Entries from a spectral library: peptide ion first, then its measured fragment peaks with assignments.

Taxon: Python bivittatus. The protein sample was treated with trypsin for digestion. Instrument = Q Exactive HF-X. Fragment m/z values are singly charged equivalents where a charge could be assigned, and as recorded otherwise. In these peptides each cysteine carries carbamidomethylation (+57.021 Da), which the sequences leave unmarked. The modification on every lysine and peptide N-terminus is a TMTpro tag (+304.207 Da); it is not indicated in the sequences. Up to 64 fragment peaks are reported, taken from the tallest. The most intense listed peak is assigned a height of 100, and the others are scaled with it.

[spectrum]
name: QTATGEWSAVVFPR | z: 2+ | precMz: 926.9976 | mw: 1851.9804
mass, Int. [%], ion
1852.986, 100, precursor
1696.868, 88, 
1692.850, 24, 
1420.722, 14, y13
433.273, 12, b1
1679.849, 11, 
892.470, 10, b6
961.526, 9, y8
1248.638, 7, y11
1319.675, 7, y12
230.170, 6, 
1147.589, 6, y10
1623.825, 6, 
1724.861, 5, 
272.172, 5, y2
255.145, 5, y2-NH3
1218.608, 5, b9-H2O
534.321, 4, b2
605.358, 4, b3
1335.688, 4, b10
305.214, 4, tag ion
1652.843, 4, 
419.240, 4, y3
405.278, 3, a1
1078.549, 3, b7
917.992, 3, precursor-H2O++
1236.617, 3, b9
1808.960, 3, 
175.119, 3, y1
706.405, 3, b4
518.308, 3, y4
159.092, 3, immonium W
1434.755, 2, b11
1674.836, 2, 
775.447, 2, y7
402.214, 2, y3-NH3
1548.781, 2, 
233.180, 2, 
617.377, 2, y5
763.427, 2, b5
688.415, 2, y6
1018.514, 2, 
1165.582, 2, b8
451.320, 2, 
1620.816, 1, 
1605.806, 1, 
2622.302, 1, 
1147.569, 1, b8-H2O
120.081, 1, immonium F
322.241, 1, 
323.225, 1, 
1090.571, 1, y9
1720.848, 1, 
Posterior probability: 99%